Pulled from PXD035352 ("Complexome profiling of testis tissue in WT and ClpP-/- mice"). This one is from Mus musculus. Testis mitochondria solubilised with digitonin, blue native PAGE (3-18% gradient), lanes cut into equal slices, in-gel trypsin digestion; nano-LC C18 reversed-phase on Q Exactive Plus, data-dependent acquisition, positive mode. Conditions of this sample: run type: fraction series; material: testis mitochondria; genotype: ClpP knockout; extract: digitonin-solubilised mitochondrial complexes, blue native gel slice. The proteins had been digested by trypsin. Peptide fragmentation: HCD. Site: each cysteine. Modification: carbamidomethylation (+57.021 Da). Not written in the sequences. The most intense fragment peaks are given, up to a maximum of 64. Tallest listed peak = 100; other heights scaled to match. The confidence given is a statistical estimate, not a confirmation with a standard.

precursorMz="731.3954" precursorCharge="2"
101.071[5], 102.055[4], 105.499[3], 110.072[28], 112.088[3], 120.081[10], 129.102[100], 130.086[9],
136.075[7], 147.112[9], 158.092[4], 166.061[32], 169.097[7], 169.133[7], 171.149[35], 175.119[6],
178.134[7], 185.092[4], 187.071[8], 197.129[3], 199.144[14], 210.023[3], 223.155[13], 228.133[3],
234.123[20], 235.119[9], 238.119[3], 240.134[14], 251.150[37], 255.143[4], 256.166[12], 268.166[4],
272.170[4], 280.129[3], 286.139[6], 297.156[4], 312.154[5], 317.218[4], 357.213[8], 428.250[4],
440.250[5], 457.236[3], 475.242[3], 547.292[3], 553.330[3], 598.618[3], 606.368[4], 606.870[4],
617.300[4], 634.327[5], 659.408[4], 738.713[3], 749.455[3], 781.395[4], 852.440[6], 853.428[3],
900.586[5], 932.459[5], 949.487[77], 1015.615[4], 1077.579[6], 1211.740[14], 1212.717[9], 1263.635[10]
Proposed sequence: VVGEKPAFSFQPR [confident]
Modified residues: none
Theoretical neutral mass: 1460.7776 Da
Precursor error: -0.9 ppm
Intensity explained: 35%
Cleavages seen: 10 of 12
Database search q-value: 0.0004
Source protein: Serine--tRNA ligase, mitochondrial (Sars2, Q9JJL8)
Position in protein: 191-203
Organism: Mus musculus
Stretches of unproven order: F10-Q11
Ion assignments: 949.49 = y8+; 171.15 = a2+; 199.14 = b2+; 256.17 = b3+; 120.08 = immonium F; 1263.64 = y11+; 852.44 = y7+; 175.12 = y1+; 1077.58 = y9+; 286.14 = internal-VGE; 932.46 = y8-NH3+; 634.33 = y5+; 101.07 = immonium Q; 272.17 = y2+; 781.40 = y6+; 255.14 = y2-NH3+; 617.30 = y5-NH3+; 158.09 = y1-NH3+; 102.06 = immonium E; 475.24 = y8++; 547.29 = y4+; 112.09 = immonium R-NH3
Further peaks fit a co-eluting peptide: IHPVDKLTIQGLK/2 at m/z 731.44, with 147.11 = y1+; 251.15 = b2+; 317.22 = y3+; 659.41 = y6+; 900.59 = y8+; 1015.62 = y9+